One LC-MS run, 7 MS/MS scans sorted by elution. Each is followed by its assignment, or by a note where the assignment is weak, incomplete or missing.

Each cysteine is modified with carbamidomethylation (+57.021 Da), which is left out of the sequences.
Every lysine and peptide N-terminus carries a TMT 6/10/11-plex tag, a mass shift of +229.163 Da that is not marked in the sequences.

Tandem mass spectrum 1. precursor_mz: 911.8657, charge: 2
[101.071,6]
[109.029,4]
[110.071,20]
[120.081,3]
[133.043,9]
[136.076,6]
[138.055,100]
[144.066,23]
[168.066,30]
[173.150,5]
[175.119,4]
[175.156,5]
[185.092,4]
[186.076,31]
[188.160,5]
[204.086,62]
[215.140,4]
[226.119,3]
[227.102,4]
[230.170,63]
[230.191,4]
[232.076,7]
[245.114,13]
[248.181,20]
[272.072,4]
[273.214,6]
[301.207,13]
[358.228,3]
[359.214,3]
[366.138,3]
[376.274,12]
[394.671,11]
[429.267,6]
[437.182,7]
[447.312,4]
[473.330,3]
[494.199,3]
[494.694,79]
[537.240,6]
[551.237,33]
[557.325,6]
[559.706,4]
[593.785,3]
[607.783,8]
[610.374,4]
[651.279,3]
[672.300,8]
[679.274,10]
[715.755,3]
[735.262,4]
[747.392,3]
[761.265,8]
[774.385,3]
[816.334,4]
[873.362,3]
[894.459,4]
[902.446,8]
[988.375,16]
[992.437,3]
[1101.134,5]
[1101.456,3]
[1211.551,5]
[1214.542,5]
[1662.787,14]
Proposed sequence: ECCHGDLLECADD (99%)
Formula: C68[13C]4H112N19[15N]O29S3; Calculated mass: 1821.7171 Da; Cleavages seen: 8 of 12; Cleavage: one end was not made by the enzyme
Ions assigned: 110.07: immonium H | 133.04: immonium C(cam) | 230.17: cleaved tag | 359.21: b1 | 494.69: b6(2+) | 551.24: b7(2+) | 607.78: b8(2+) | 651.28: a3 | 672.30: b9(2+) | 679.27: b3 | 816.33: b4 | 873.36: b5 | 988.38: b6 | 1101.46: b7 | 1214.54: b8

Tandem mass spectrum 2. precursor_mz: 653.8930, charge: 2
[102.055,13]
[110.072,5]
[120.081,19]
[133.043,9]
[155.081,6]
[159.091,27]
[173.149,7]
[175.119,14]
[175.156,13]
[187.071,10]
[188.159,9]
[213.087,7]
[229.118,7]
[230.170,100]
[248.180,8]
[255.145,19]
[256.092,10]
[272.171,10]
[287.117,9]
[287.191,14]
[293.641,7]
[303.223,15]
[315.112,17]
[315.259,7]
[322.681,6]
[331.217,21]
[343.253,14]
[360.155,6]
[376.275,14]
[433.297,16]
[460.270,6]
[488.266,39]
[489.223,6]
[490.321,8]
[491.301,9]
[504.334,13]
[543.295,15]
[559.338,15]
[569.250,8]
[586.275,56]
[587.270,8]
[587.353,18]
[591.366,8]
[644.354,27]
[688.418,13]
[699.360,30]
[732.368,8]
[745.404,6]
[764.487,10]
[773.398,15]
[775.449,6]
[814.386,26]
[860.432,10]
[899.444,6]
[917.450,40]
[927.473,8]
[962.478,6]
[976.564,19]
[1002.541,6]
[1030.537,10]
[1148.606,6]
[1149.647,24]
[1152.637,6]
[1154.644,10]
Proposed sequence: TPDFLAGK (55%); else something else (45%)
Ions assigned: 120.08: immonium F | 230.17: cleaved tag | 303.22: a1 | 331.22: b1 | 376.28: y1 | 433.30: y2 | 504.33: y3 | 543.30: b3 | 764.49: y5 | 976.56: y7

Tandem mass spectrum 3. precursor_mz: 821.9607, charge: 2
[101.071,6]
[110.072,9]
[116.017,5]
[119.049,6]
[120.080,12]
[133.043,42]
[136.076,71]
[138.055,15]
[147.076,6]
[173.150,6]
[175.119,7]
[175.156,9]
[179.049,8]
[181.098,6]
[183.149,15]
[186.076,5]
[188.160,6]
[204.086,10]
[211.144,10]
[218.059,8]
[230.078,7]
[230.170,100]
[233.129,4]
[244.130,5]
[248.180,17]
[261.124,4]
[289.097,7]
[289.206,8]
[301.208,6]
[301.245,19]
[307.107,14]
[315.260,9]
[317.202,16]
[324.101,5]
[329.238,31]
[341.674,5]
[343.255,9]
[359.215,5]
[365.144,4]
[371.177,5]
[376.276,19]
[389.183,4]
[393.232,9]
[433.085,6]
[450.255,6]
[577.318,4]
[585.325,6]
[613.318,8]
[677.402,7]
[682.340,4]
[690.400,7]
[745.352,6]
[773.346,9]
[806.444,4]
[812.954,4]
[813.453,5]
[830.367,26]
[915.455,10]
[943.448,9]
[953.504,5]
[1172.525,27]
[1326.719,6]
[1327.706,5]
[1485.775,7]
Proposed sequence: SPYLFEATEK (80%); else something else (20%)
Ions assigned: 120.08: immonium F | 136.08: immonium Y | 230.17: cleaved tag | 289.21: a1 | 317.20: b1 | 376.28: y1 | 577.32: b3 | 677.40: y4 | 690.40: b4 | 806.44: y5 | 812.95: prec-18(2+) | 813.45: prec-17(2+) | 953.50: y6 | 1326.72: y9

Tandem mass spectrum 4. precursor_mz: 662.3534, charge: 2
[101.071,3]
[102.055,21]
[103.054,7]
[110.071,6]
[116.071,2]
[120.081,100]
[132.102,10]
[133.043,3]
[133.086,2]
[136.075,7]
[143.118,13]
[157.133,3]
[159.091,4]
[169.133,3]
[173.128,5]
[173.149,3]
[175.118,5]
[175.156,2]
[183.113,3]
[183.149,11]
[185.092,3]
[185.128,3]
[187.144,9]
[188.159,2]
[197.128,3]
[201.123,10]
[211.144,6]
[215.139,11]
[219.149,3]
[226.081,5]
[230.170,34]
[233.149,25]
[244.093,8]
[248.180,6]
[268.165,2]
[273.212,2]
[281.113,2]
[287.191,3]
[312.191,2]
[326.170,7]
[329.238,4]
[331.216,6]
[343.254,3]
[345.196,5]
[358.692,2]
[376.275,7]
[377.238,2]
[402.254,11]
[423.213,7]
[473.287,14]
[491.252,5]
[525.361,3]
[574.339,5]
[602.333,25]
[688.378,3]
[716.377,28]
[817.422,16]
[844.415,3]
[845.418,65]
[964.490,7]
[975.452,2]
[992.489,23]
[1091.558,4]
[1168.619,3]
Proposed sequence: TAAENEFVTL (99%)
Formula: C56[13C]4H95N12[15N]O20; Calculated mass: 1322.6921 Da; Cleavages seen: 9 of 9; Cleavage: one end was not made by the enzyme
Ions assigned: 102.06: immonium E | 120.08: immonium F | 132.10: y1 | 173.13: internal-VT-28 | 183.11: internal-VT-18 | 201.12: internal-VT | 215.14: y2-18 | 226.08: internal-EN-18 | 230.17: cleaved tag | 233.15: y2 | 244.09: internal-EN | 331.22: b1 | 402.25: b2 | 473.29: b3 | 574.34: a4 | 602.33: b4 | 688.38: a5 | 716.38: b5 | 817.42: a6 | 845.42: b6 | 964.49: a7 | 975.45: b7-17 | 992.49: b7 | 1091.56: b8

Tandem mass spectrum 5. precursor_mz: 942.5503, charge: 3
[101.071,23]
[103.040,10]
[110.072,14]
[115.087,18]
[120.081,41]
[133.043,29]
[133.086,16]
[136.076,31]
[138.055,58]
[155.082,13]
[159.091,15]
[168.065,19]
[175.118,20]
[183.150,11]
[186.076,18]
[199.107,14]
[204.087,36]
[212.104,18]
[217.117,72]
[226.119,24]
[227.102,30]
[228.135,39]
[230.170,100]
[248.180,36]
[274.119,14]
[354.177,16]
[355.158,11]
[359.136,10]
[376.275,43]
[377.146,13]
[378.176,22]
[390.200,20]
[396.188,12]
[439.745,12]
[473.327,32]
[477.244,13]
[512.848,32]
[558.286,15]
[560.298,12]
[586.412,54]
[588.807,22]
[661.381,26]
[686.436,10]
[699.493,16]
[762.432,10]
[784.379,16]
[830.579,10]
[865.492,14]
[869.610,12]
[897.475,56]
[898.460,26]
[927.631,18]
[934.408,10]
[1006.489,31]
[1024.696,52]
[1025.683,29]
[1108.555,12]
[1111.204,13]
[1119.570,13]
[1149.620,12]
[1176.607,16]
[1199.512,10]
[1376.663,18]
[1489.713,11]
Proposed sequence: CPAPELPGGPSVFIFPPKPK isolated at M+3 (99%)
Formula: C126[13C]12H215N26[15N]3O31S; Calculated mass: 2821.6173 Da; Cleavages seen: 10 of 19; From protein: Immunoglobulin heavy constant mu (IGHM, H9GZQ9)
Ions assigned: 120.08: immonium F | 133.04: immonium C(cam) | 212.10: internal-PGG | 230.17: cleaved tag | 376.28: y1 | 390.20: b1 | 396.19: internal-PGGPS | 473.33: y2 | 512.85: y5(2+) | 558.29: b3 | 784.38: b5 | 830.58: y3 | 897.48: b6 | 927.63: y4 | 1024.70: y5 | 1108.56: b9

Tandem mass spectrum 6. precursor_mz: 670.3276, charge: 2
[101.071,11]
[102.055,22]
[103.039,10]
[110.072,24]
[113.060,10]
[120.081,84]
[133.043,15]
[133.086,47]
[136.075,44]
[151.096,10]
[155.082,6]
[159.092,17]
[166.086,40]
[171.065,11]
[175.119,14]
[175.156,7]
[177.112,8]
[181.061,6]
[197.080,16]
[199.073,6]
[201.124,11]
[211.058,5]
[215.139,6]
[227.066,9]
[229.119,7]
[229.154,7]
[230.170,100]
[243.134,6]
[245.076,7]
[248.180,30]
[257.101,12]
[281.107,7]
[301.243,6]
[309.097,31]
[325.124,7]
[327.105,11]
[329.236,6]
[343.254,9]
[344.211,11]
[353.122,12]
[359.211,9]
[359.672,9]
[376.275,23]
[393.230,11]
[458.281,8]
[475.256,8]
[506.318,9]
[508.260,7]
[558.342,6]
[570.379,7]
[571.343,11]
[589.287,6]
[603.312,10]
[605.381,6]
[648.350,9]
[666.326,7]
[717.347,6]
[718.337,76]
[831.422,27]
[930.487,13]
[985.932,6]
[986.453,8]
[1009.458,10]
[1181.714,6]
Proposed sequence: NMQDLVEDF (99%)
Formula: C55[13C]4H91N12[15N]O20S; Calculated mass: 1338.6329 Da; Cleavages seen: 7 of 8; From protein: Keratin, type II cytoskeletal 5 (KRT5, P13647); Cleavage: one end was not made by the enzyme
Ions assigned: 101.07: immonium Q | 102.06: immonium E | 120.08: immonium F | 166.09: y1 | 230.17: cleaved tag | 344.21: b1 | 475.26: b2 | 603.31: b3 | 718.34: b4 | 831.42: b5 | 930.49: b6

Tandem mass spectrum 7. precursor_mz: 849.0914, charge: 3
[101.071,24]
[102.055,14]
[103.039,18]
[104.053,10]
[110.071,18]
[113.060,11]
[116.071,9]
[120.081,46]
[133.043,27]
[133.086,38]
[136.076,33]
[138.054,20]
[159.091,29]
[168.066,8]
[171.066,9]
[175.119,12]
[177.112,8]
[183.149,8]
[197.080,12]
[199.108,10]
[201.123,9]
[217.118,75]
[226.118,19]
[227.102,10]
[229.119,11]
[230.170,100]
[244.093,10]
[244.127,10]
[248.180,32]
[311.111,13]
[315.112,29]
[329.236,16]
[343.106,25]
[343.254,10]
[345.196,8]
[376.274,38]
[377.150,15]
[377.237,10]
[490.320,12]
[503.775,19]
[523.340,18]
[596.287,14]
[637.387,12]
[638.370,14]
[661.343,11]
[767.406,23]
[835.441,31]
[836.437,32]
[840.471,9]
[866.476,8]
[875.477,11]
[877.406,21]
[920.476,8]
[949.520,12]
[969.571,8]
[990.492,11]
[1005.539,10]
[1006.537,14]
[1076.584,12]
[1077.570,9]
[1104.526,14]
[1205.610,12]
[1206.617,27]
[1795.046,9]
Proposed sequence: TSQDSELNSMQDLVEDFK isolated at M+1 (99%)
Formula: C102[13C]8H176N24[15N]2O40S; Calculated mass: 2543.2467 Da; Cleavages seen: 9 of 17
Ions assigned: 101.07: immonium Q | 102.06: immonium E | 104.05: immonium M | 120.08: immonium F | 230.17: cleaved tag | 376.27: y1 | 523.34: y2 | 638.37: y3 | 661.34: b4 | 767.41: y4 | 866.48: y5 | 877.41: b6 | 990.49: b7 | 1076.58: y7-18 | 1077.57: y7-17 | 1104.53: b8 | 1205.61: y8-17 | 1206.62: y8-17 iso1

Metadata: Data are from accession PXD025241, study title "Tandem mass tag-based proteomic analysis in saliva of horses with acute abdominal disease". Origin (species): Equus caballus. The study asks how the salivary proteome of horses changes with acute abdominal disease, to find possible biomarkers. Saliva from diseased horses and healthy horses was labelled with TMT 6-plex and run in multiplexed sets, each containing a pooled internal standard. Conditions of this sample: material: saliva; mixed conditions: acute abdominal disease and healthy horses with pooled internal standard. Protein digestion was performed with trypsin. Mass spectrometer used: Q Exactive Plus.